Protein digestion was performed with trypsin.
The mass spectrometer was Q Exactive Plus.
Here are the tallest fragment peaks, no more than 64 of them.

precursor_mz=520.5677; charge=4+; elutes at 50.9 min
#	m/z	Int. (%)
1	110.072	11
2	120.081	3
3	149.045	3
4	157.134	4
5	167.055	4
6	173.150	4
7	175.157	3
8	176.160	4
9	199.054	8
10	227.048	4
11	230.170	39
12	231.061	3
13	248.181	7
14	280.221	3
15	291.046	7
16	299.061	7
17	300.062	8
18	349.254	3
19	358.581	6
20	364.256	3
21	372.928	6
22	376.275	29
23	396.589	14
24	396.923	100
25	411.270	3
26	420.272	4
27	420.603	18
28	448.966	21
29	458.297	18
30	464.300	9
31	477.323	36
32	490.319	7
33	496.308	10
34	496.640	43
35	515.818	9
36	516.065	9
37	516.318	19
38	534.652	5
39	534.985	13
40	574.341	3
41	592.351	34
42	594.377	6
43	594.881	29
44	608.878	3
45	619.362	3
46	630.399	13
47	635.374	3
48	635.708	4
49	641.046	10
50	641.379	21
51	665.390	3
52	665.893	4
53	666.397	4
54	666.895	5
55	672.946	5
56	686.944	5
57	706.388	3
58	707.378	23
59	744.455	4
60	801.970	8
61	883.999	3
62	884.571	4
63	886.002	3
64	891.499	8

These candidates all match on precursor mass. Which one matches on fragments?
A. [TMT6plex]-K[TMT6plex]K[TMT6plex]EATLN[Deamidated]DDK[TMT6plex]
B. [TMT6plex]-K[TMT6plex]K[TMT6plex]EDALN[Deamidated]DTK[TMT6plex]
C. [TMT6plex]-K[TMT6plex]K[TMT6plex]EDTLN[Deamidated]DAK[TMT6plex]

Result: B, [TMT6plex]-K[TMT6plex]K[TMT6plex]EDALN[Deamidated]DTK[TMT6plex].

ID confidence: 0.99
Peak annotations:
  376.275 y1
  477.323 y2
  592.351 y3
  707.378 y4
  891.499 y6
  358.581 b3^3
  594.881 b4^2
  396.923 b4^3
  630.399 b5^2
  420.603 b5^3
  686.944 b6^2
  458.297 b6^3
  744.455 b7^2
  496.640 b7^3
  801.970 b8^2
  534.985 b8^3
  574.341 y3-18
  516.065 parent-18^4
  231.061 internal-N[Deamidated]D
  230.170 intact tag
  516.318 parent-18^4+i